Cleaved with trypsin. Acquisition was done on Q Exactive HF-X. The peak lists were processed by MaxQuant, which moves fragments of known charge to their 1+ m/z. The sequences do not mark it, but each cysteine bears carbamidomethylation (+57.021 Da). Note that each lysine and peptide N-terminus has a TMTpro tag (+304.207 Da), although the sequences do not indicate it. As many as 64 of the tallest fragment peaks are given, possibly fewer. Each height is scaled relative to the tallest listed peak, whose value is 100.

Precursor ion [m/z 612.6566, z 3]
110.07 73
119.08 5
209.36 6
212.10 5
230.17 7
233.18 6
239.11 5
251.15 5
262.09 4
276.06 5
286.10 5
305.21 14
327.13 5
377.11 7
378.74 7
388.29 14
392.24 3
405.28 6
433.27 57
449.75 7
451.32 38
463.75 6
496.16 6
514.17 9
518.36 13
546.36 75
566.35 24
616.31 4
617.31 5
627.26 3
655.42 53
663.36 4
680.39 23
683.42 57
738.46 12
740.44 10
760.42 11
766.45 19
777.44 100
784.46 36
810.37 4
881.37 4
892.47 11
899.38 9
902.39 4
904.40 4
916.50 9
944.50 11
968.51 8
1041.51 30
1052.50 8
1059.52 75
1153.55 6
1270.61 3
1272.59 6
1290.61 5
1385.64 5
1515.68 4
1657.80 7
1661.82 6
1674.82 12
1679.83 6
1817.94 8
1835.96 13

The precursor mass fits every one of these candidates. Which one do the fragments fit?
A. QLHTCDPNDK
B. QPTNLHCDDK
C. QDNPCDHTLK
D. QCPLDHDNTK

It's A: QLHTCDPNDK. Matched fragment ions of the b and y series: 16 for A, 5 for B, 3 for C and 3 for D.

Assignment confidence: very strong, 99%
Peak labels: 451.32 is y1 +K; 566.35 is y2 +D; 680.39 is y3 +N; 777.44 is y4 +P; 892.47 is y5 +D; 1052.50 is y6 +C; 1153.55 is y7 +T; 1290.61 is y8 +H; 433.27 is b1 +Q; 546.36 is b2 +L; 683.42 is b3 +H; 784.46 is b4 +T; 944.50 is b5 +C; 1059.52 is b6 +D; 1270.61 is b8 +PN; 1385.64 is b9 +D; 663.36 is y3-NH3; 760.42 is y4-NH3; 1272.59 is y8-H2O; 766.45 is b4-H2O; 463.75 is b5-H2O(2+); 1041.51 is b6-H2O; 405.28 is a1; 518.36 is a2; 655.42 is a3; 916.50 is a5; 1835.96 is parent; 212.10 is internal PN; 239.11 is internal HT; 251.15 is internal LH; 262.09 is internal TC; 276.06 is internal CD; 327.13 is internal DPN; 377.11 is internal TCD; 514.17 is internal HTCD; 110.07 is immonium H; 305.21 is whole tag